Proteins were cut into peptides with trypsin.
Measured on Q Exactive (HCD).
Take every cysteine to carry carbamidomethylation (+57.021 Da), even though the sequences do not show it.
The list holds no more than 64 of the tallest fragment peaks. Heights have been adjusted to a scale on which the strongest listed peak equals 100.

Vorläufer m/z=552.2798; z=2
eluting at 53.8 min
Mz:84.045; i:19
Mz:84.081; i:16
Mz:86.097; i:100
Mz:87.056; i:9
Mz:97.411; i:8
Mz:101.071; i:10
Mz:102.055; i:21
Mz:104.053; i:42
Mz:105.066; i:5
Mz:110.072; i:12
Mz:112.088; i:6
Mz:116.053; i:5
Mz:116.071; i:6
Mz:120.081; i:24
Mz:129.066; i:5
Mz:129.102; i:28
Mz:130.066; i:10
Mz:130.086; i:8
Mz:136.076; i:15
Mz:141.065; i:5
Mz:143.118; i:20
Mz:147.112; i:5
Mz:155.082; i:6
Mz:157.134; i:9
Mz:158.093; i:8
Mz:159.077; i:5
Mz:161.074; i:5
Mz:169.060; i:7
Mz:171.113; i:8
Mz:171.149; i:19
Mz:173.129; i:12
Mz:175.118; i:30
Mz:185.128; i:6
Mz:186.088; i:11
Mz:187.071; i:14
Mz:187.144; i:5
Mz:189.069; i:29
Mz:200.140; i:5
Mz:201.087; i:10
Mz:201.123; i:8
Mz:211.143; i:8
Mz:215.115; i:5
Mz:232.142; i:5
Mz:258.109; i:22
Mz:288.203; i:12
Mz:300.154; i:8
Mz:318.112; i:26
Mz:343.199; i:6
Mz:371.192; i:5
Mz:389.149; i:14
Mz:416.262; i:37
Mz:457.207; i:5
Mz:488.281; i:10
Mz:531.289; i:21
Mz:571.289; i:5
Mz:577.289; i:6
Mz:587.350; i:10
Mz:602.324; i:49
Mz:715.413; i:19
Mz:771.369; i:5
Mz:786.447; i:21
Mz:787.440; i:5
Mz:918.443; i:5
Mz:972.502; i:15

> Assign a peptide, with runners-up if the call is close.
MGEAIADALGR (confident)

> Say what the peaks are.
immonium E-H2O 84.045; immonium L/I 86.097; immonium E 102.055; immonium M 104.053; immonium R-NH3 112.088; LG-CO internal 143.118; AI-CO internal 157.134; y1-NH3+ 158.093; GE-CO internal 159.077; a2+ 161.074; GE-H2O internal 169.060; LG internal 171.113; y1+ 175.118; AI internal 185.128; GE internal 187.071; b2+ 189.069; EA internal 201.087; y2-NH3+ 215.115; y2+ 232.142; GEA internal 258.109; IAD internal 300.154; b3+ 318.112; GEAI internal 371.192; b4+ 389.149; y4+ 416.262; y5+ 531.289; y6+ 602.324; y7+ 715.413; y8+ 786.447; y10+ 972.502

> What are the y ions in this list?
y1, y2, y4, y5, y6, y7, y8 and y10.

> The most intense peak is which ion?
The ion immonium L/I accounts for m/z 86.097: the immonium ion of leucine or isoleucine.

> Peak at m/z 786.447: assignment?
m/z 786.447 = y8+; the last 8 residues (AIADALGR), charge 1+.

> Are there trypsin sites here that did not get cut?
Zero.